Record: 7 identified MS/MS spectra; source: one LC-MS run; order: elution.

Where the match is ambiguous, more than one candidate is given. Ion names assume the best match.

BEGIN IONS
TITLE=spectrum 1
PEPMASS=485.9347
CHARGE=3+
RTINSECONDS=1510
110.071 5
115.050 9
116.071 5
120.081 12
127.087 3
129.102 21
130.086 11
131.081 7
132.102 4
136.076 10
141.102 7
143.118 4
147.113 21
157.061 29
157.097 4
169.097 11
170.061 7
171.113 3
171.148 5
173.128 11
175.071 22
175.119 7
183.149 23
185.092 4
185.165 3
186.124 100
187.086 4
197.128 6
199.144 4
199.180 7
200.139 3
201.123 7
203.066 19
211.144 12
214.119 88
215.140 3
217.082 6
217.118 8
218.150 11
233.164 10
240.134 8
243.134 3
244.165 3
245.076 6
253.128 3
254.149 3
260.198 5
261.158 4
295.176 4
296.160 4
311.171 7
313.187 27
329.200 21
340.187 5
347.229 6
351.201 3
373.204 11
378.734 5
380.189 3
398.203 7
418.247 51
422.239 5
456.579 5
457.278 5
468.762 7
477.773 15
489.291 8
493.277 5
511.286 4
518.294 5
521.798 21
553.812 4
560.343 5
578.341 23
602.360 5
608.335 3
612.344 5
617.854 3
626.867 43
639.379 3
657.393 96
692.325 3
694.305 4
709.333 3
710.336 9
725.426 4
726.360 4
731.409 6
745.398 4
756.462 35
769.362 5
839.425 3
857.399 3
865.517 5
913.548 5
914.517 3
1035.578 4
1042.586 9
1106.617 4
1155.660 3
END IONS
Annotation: y11³⁺ at 418.247; y11²⁺ at 626.867; y10²⁺ at 578.341; a2 at 175.071; y1 at 147.113; y1-H2O at 129.102; y9²⁺ at 521.798; b2 at 203.066; y2 at 218.150; y1-NH3 at 130.086; y9 at 1042.586; y2-NH3 at 201.123; y8 at 913.548; y8²⁺ at 457.278; y2-H2O at 200.139
Match: SDPLETERPIVAK at M+1 (confidence 0.99)

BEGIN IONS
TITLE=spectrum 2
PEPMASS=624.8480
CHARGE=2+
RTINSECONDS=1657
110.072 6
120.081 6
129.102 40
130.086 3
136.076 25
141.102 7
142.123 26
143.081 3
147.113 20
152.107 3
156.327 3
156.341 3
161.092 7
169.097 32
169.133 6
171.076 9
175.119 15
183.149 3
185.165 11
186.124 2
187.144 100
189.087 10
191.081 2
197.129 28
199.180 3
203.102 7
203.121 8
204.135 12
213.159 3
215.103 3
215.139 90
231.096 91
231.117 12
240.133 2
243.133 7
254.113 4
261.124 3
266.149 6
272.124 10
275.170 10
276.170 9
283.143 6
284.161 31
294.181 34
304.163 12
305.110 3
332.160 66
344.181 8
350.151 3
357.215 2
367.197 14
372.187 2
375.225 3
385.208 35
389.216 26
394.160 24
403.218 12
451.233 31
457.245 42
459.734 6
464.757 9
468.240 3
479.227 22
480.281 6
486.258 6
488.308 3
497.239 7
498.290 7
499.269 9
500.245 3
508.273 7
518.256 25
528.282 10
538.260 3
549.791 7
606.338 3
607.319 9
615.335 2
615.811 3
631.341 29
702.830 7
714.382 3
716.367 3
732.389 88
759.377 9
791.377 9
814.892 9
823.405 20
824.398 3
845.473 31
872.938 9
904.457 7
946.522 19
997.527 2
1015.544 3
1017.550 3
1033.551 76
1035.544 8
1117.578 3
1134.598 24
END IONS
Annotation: a2 at 187.144; b2 at 215.139; y7 at 732.389; y10 at 1033.551; y1-H2O at 129.102; b4-H2O at 385.208; y8 at 845.473; b3-H2O at 284.161; y6 at 631.341; b2-H2O at 197.129; y4 at 389.216; y5 at 518.256; y11 at 1134.598; y1 at 147.113; y9 at 946.522; b4 at 403.218; y2 at 204.135; internal-TS at 189.087; y3 at 275.170; internal-TS-H2O at 171.076; y9-H2O²⁺ at 464.757; internal-TLE at 344.181; internal-TS-CO at 161.092; b5-H2O at 498.290; y10-H2O²⁺ at 508.273; internal-LE at 243.133; a4 at 375.225; y10-H2O at 1015.544; y1-NH3 at 130.086; y7-H2O at 714.382; y11-NH3 at 1117.578; y5-H2O at 500.245; y4-NH3 at 372.187; y2-H2O at 186.124; p-H2O²⁺ at 615.335
Match: ITSTITLENAGK at M+1 (confidence 0.99)

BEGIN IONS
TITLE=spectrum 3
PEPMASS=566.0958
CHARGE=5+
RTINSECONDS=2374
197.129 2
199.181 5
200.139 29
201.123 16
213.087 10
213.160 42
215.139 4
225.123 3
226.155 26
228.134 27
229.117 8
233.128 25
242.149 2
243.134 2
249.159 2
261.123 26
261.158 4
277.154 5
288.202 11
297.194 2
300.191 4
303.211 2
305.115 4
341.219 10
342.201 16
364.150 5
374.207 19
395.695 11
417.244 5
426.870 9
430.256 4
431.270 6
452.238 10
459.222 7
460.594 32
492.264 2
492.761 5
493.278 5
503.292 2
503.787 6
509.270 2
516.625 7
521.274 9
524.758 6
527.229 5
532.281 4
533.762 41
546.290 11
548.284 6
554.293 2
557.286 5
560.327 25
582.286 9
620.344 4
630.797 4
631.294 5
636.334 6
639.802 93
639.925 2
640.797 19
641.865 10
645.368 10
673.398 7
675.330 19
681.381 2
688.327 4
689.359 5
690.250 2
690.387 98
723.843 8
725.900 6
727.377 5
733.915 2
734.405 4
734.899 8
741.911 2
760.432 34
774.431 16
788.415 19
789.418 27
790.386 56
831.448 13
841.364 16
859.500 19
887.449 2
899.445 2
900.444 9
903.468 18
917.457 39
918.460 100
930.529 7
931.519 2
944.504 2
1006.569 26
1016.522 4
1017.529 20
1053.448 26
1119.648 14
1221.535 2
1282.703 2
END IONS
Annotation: y11²⁺ at 690.387; b12²⁺ at 639.802; b10²⁺ at 533.762; y6 at 760.432; y11³⁺ at 460.594; b2 at 226.155; y8 at 1006.569; y9²⁺ at 560.327; internal-PYL at 374.207; y7 at 859.500; y13²⁺ at 774.431; y9 at 1119.648; y10²⁺ at 641.865; b12³⁺ at 426.870; b11²⁺ at 582.286; internal-PYLF at 521.274; b14²⁺ at 723.843; y13³⁺ at 516.625; b13³⁺ at 459.222; y5 at 673.398; y3 at 431.270; y8²⁺ at 503.787; b10-H2O²⁺ at 524.758; y12²⁺ at 725.900; b12-NH3²⁺ at 631.294; b13²⁺ at 688.327; b12-H2O²⁺ at 630.797; internal-PYLFV at 620.344; internal-VSL at 300.191; y7²⁺ at 430.256; y10 at 1282.703; y2 at 303.211; y11-H2O²⁺ at 681.381; internal-KPA at 297.194; internal-PAKQE at 554.293
Match: PKPAKQEGDDPDPAPYLFVSLEQKR at M+1 (confidence 0.99)

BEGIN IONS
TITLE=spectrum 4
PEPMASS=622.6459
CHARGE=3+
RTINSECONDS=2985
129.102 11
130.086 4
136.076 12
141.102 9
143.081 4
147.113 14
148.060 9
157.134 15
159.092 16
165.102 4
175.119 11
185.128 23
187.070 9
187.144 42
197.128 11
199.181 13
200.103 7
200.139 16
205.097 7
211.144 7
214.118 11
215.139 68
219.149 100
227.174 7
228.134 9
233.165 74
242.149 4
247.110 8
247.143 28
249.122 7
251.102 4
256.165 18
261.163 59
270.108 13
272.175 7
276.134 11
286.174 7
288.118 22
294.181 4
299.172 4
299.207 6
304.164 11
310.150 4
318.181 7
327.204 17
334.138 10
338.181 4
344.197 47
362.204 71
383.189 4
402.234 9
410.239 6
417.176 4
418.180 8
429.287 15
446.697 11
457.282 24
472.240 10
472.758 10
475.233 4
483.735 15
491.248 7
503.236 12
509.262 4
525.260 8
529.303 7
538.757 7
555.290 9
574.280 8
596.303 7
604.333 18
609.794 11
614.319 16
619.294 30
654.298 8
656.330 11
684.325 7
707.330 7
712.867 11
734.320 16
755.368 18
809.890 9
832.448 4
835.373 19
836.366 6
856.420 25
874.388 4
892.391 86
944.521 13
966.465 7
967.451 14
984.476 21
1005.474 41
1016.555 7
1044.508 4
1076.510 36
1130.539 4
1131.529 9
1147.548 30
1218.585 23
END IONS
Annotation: a2 at 219.149; y8 at 892.391; y9 at 1005.474; y10 at 1076.510; y5 at 619.294; y11 at 1147.548; b2 at 247.143; y12 at 1218.585; internal-GET at 288.118; y7 at 835.373; b16-H2O²⁺ at 755.368; internal-LAA at 256.165; internal-LAAA at 327.204; y6 at 734.320; internal-GET-H2O at 270.108; y9²⁺ at 503.236; Imm-Y at 136.076; y1 at 175.119; internal-AAA at 214.118; b3 at 304.164; y12²⁺ at 609.794; y8²⁺ at 446.697; internal-FGE at 334.138; y16²⁺ at 809.890; y11²⁺ at 574.280; internal-TLA at 286.174; y10²⁺ at 538.757; y2 at 338.181; y8-H2O at 874.388; y5²⁺ at 310.150; internal-ALG at 242.149; y3 at 475.233
Match: VFGETLAAALGTDGSHYR at M+1 (confidence 0.99)

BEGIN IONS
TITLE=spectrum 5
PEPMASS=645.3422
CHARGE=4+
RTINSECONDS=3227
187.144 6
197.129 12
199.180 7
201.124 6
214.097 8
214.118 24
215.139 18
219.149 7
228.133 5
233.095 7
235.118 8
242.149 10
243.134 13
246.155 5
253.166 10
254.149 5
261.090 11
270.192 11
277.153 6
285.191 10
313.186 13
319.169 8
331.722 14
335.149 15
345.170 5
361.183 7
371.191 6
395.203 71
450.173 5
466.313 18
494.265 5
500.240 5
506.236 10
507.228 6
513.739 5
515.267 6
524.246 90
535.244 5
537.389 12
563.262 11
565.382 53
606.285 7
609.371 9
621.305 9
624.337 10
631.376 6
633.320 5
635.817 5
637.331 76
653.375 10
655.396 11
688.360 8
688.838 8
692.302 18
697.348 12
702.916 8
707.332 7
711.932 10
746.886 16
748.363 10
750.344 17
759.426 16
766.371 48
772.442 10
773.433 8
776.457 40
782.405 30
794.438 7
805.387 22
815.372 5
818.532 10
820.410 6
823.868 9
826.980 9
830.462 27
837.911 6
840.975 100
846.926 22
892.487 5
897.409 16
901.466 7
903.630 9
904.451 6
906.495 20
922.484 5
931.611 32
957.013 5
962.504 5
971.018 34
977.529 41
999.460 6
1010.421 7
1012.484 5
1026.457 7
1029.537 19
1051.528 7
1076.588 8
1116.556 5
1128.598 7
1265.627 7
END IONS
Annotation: b16²⁺ at 840.975; y4 at 524.246; y5 at 637.331; y3 at 395.203; b5 at 565.382; y6 at 766.371; b15²⁺ at 776.457; b18²⁺ at 971.018; b9 at 931.611; b17²⁺ at 906.495; b4 at 466.313; internal-LE-CO at 215.139; y7 at 897.409; b6²⁺ at 331.722; internal-LE at 243.134; a5 at 537.389; internal-PV at 197.129; internal-EM at 261.090; b13²⁺ at 655.396; b2 at 270.192; b14²⁺ at 711.932; y6-H2O at 748.363; b2-NH3 at 253.166; b8 at 818.532; y4-H2O at 506.236; y14²⁺ at 823.868; y5²⁺ at 319.169; internal-PH at 235.118; internal-EM-CO at 233.095; y16³⁺ at 606.285; y8 at 1026.457; internal-SL at 201.124; b18-NH3²⁺ at 962.504; y14-NH3²⁺ at 815.372; internal-PVG at 254.149
Match: IRPVVPVGIPHGSLEEMEIEGYR at M+1 (confidence 0.99)

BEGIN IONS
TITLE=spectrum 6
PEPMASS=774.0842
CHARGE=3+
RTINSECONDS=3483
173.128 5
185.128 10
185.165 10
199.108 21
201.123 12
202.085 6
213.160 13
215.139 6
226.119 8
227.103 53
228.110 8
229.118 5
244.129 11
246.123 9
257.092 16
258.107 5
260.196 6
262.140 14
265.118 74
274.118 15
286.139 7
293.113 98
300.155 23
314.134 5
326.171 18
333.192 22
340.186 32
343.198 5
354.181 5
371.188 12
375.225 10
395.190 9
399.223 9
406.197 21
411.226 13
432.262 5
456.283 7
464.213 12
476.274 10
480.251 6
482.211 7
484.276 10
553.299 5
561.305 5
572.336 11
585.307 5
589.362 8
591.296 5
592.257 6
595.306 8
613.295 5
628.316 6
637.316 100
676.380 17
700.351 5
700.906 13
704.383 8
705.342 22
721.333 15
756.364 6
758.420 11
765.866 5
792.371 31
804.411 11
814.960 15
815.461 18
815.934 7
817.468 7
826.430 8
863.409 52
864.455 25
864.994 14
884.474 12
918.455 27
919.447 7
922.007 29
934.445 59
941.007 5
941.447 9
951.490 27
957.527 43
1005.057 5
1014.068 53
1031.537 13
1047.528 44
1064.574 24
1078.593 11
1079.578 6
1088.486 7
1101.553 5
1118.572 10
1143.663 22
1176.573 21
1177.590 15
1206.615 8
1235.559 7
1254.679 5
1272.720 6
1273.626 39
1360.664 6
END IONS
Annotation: b11²⁺ at 637.316; b2 at 293.113; a2 at 265.118; y18²⁺ at 1014.068; internal-EP at 227.103; b9 at 1047.528; y17²⁺ at 957.527; b11 at 1273.626; y16²⁺ at 922.007; internal-LAD at 300.155; y10 at 1143.663; b10 at 1176.573; internal-PT at 199.108; b3 at 406.197; y14²⁺ iso1 at 815.461; y18³⁺ at 676.380; y14²⁺ at 814.960; y2 at 262.140; y12²⁺ at 700.906; internal-VL at 213.160; internal-LD-CO at 201.123; b7 at 804.411; y10²⁺ at 572.336; y13²⁺ at 758.420; y2-H2O at 244.129; y19²⁺ at 1078.593; internal-VL-CO at 185.165; y3 at 375.225; y4 at 476.274; internal-LA at 185.128; internal-LADV at 399.223; y5 at 589.362; y6 at 704.383; internal-VLDK at 456.283; b8 at 919.447; internal-ADV at 286.139; y7 at 817.468; y11 at 1272.720; internal-IT at 215.139; b11-H2O²⁺ at 628.316; b5 at 592.257; y18-H2O²⁺ at 1005.057; y11-H2O at 1254.679; internal-LD at 229.118
Match: YELADVLDKEPTKLDITIDK at M+1 (confidence 0.99)

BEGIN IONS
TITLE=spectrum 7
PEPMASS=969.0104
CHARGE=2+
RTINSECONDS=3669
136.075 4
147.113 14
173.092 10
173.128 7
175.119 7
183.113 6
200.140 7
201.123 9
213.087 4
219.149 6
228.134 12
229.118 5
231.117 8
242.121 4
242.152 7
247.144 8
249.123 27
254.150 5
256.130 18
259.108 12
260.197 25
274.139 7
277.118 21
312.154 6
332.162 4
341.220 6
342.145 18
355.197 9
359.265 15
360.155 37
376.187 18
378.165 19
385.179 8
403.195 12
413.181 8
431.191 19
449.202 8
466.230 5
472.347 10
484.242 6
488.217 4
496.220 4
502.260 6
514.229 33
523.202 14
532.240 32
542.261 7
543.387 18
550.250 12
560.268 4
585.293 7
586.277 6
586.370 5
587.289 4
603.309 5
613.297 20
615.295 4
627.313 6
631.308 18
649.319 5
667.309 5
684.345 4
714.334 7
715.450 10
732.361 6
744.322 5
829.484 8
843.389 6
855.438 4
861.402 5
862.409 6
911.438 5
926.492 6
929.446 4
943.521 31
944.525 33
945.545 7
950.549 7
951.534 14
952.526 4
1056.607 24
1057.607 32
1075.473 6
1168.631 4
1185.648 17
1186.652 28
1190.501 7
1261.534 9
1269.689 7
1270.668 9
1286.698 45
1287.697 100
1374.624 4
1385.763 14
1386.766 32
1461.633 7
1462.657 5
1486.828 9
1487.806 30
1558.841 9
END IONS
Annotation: y12 iso1 at 1287.697; y12 at 1286.698; b3-H2O at 360.155; y9 iso1 at 944.525; y13 iso1 at 1386.766; y10 iso1 at 1057.607; b5-H2O at 532.240; y9 at 943.521; y11 iso1 at 1186.652; a2 at 249.123; y2 at 260.197; y10 at 1056.607; b2 at 277.118; b4-H2O at 431.191; b3 at 378.165; b6-H2O at 631.308; internal-TAT-H2O at 256.130; y5 at 543.387; y11 at 1185.648; y3 at 359.265; y1 at 147.113; y13 at 1385.763; b2-H2O at 259.108; b5 at 550.250; y4 at 472.347; y8 at 829.484; b4 at 449.202; internal-TAT at 274.139; b7-H2O at 732.361; y9-NH3 at 926.492; b8-H2O iso1 at 862.409; b6 at 649.319; b8-H2O at 861.402; y11-NH3 at 1168.631; b13-H2O at 1374.624
Match: EFTATVTEINNGDALVLK at M+2 (confidence 0.99)

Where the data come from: organism=Psylliodes chrysocephalus. Sample conditions: material: whole body, adult females (pool of 4). Digestion: trypsin. Fragmentation was carried out by HCD, with Q Exactive as the instrument.